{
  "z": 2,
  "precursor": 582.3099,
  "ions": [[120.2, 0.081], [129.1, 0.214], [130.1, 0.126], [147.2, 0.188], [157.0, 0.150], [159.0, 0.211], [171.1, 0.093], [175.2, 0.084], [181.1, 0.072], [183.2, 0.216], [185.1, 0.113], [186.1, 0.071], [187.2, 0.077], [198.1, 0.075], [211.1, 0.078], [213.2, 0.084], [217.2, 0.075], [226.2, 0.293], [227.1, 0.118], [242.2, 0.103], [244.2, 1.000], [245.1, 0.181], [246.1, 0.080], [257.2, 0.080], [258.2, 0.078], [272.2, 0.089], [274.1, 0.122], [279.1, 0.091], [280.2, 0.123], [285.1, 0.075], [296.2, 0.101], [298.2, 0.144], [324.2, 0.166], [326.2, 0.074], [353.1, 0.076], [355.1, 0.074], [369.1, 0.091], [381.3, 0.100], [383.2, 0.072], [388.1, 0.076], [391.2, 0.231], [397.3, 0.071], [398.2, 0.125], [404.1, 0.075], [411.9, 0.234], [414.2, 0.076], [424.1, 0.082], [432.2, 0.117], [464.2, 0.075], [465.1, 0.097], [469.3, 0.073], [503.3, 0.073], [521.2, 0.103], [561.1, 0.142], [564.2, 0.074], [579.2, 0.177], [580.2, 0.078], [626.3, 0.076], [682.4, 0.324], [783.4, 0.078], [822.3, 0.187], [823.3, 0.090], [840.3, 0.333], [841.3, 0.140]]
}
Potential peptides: {"[-17.0265]-QVIGTGSFFPK": 0.99}
PTMs: ammonia loss on the N-terminus
Chemical formula: C56H82N12O15
Monoisotopic mass: 1162.6023 Da
Bond coverage: 8 of 10
Order not shown by the fragments: Q1-V2, G6-S7
Matched peaks: 120.2 imm(F), 129.1 y1-H2O, 147.2 y1, 183.2 a2, 211.1 b2, 226.2 y2-H2O, 244.2 y2, 296.2 a3, 324.2 b3, 353.1 a4, 381.3 b4, 391.2 y3, 464.2 b5-H2O, 626.3 b7, 682.4 y6, 783.4 y7, 840.3 y8, 841.3 y8 13C

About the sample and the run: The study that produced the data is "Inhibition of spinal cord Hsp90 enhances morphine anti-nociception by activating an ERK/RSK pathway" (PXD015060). Organism: Mus musculus. Experimental condition: material: spinal cord lysate; extract: SDS-PAGE gel slice, in-gel trypsin digest. Instrument | Orbitrap Fusion Lumos. Fragments were measured at unit resolution, so match them within 0.5 m/z.